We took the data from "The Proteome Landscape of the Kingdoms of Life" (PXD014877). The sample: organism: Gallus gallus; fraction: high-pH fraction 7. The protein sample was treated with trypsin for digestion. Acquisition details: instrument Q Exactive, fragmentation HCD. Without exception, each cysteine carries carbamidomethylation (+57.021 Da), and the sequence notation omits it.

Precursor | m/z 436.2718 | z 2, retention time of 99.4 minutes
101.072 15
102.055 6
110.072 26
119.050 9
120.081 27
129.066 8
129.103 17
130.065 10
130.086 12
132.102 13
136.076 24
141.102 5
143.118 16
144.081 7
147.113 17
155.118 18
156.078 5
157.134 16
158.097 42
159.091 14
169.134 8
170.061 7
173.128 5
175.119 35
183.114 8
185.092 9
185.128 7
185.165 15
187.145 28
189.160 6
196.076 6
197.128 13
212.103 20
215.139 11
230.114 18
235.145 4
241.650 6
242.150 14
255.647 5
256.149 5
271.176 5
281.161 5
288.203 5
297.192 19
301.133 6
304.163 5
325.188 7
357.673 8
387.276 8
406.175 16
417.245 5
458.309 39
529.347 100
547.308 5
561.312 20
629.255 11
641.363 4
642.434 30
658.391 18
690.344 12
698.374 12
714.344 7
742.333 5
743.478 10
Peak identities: 175.119 y1 +R | 288.203 y2 +L | 387.276 y3 +V | 458.309 y4 +A | 529.347 y5 +A | 642.434 y6 +L | 743.478 y7 +T | 129.066 b2 +GA | 230.114 b3 +T | 271.176 y2-NH3 | 212.103 b3-H2O | 325.188 b4-H2O | 101.072 a2 | 242.150 int(AAV)
Best candidate: GATLAAVLR - 98%
PTMs: none
Formula: C38H70N12O11
Cleavages seen: 7 of 8
Measured neutral mass: 870.529 Da